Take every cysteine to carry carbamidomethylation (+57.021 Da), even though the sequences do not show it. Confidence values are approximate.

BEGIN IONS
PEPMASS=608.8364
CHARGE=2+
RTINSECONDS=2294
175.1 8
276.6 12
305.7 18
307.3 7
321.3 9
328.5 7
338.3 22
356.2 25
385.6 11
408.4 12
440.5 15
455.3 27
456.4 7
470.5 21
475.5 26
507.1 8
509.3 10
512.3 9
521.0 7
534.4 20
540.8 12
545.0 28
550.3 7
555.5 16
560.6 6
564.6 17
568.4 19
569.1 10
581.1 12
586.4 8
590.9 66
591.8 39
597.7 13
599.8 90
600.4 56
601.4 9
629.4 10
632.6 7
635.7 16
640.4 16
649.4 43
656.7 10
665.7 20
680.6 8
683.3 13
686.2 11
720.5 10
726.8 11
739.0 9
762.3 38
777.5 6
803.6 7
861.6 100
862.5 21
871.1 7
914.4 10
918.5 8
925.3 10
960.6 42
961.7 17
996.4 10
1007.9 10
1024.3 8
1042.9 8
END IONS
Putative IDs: {"GAKVVIDSNTGR": "99%"}
Precursor mass error: +0.9 ppm
Share of listed intensity explained: 46%
Bonds covered: 7 of 11
Observed mass: 1215.658 Da
Order not shown by the fragments: G1-A2, S8-G11
Peak labels:
y8 861.6
precursor-H2O^2 599.8
y6 649.4
y9 960.6
y7 762.3
y10^2 545.0
b5 455.3
b4 356.2
b4-H2O 338.3
y8 13C 862.5
y5 534.4
b6 568.4
y9 13C 961.7
b7 683.3
y1 175.1
b5 13C 456.4
a4 328.5
b6-H2O 550.3

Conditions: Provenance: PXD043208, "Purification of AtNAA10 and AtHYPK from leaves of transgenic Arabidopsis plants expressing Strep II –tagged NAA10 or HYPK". In terms of species, the sample is from Arabidopsis thaliana. Sample details: material: leaf; time: 6 weeks after germination; medium: soil, short-day; extract: Strep-Tactin XT affinity pull-down eluate. The digestion used trypsin. MS instrument: Q Exactive HF | fragmentation: CID. Fragment masses are of low resolution, good to about 0.5 m/z.